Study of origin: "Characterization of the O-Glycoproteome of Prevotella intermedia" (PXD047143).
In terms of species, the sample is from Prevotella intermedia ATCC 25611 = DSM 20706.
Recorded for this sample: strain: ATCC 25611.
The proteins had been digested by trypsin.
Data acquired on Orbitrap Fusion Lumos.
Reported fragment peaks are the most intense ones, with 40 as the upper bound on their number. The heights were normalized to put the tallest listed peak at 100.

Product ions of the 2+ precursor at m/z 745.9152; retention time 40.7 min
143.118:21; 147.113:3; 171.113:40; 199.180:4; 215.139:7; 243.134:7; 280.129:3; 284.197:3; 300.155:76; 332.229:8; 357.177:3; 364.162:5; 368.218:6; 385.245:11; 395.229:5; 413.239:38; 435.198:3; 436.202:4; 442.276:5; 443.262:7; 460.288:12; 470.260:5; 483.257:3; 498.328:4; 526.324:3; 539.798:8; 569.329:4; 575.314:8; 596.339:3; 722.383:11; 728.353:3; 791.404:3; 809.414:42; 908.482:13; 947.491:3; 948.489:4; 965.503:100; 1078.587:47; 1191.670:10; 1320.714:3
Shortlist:
  GLEIIGVSFDQK[Carbamidomethyl]K (probable, 90%)
Modified residues: carbamidomethylation on K12
Error: +1.2 ppm
Explained intensity: 92%
Cleavages seen: 11 of 12
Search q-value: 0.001
Fragment assignments:
m/z 147.113: y1 +K
m/z 332.229: y2 +K[Carbamidomethyl]
m/z 460.288: y3 +Q
m/z 575.314: y4 +D
m/z 722.383: y5 +F
m/z 809.414: y6 +S
m/z 908.482: y7 +V
m/z 965.503: y8 +G
m/z 483.257: y8++
m/z 1078.587: y9 +I
m/z 539.798: y9++
m/z 1191.670: y10 +I
m/z 596.339: y10++
m/z 1320.714: y11 +E
m/z 171.113: b2 +GL
m/z 300.155: b3 +E
m/z 413.239: b4 +I
m/z 526.324: b5 +I
m/z 442.276: y3-H2O
m/z 443.262: y3-NH3
m/z 791.404: y6-H2O
m/z 947.491: y8-H2O
m/z 395.229: b4-H2O
m/z 143.118: a2
m/z 385.245: a4
m/z 498.328: a5
m/z 215.139: internal-LE-CO
m/z 243.134: internal-LE
m/z 284.197: internal-IIG